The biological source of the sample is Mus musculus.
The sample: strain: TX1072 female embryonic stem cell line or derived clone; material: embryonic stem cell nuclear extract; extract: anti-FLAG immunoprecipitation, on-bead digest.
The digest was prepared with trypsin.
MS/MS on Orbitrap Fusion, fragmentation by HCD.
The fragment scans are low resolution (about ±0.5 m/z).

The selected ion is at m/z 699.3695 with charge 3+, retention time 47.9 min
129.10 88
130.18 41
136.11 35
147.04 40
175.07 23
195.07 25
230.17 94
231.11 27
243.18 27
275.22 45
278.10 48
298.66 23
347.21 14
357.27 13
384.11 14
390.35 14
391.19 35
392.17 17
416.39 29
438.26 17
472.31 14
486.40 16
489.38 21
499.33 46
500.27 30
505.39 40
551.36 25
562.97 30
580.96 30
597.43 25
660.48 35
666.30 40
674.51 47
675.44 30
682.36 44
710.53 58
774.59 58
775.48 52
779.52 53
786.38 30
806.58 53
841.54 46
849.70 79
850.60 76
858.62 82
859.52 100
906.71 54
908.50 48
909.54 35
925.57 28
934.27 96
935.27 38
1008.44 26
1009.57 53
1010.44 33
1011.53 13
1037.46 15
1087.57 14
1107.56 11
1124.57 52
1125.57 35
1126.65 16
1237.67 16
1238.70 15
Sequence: TQMQKELLDTELDLYKK
ID confidence: 99%
Modifications: none
Monoisotopic mass: 2095.0871 Da
Precursor error: -0.2 ppm
Matched intensity: 42%
Protein: RNA-binding protein 26 (Rbm26, Q6NZN0)
Taxon: Mus musculus
Observed mass: 2095.087 Da
Marked peaks: b(7) at 859.52, y(15)++ at 934.27, b(2) at 230.17, y(1)-H2O at 129.10, y(6) at 779.52, y(8) at 1009.57, y(9) at 1124.57, y(7) at 908.50, y(2) at 275.22, y(5) at 666.30, y(8)++ at 505.39, y(1) at 147.04, y(7) 13C at 909.54, imm Y at 136.11, y(9) 13C at 1125.57, y(8) 13C at 1010.44, y(9)++ at 562.97, y(4) at 551.36, y(3) at 438.26, y(10) at 1237.67, y(10) 13C at 1238.70, b(9) at 1087.57, y(6)++ at 390.35, y(9)-NH3 at 1107.56